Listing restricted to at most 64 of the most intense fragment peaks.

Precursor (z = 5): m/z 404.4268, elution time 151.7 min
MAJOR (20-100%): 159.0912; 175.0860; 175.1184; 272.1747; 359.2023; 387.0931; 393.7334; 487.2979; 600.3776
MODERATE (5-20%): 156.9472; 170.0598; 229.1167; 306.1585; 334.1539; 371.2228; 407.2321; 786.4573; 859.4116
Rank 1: IDKFHSIMLFWLKPSR (confidence 90%)
Modified residues: none
Formula: C97H148N24O21S
Mass error: +0.2 ppm
Matched intensity: 74%
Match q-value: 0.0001
Order not fixed by the main ion series: I1-D2, K3-F10, P14-S15
Fragment assignments:
imm. W	159.0912
y1	175.1184
b2	229.1167
internal-FW-CO	306.1585
internal-FW	334.1539
y3	359.2023
y6^2	393.7334
y4	487.2979
y5	600.3776
y6	786.4573

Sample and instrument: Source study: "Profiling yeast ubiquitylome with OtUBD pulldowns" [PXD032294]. Organism(s): Saccharomyces cerevisiae. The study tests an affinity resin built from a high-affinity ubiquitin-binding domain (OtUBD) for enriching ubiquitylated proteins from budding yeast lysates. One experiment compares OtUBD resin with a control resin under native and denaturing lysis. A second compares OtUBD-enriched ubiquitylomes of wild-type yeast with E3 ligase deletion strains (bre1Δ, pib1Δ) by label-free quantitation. The protein sample was treated with trypsin for digestion. Instrument used: Q Exactive.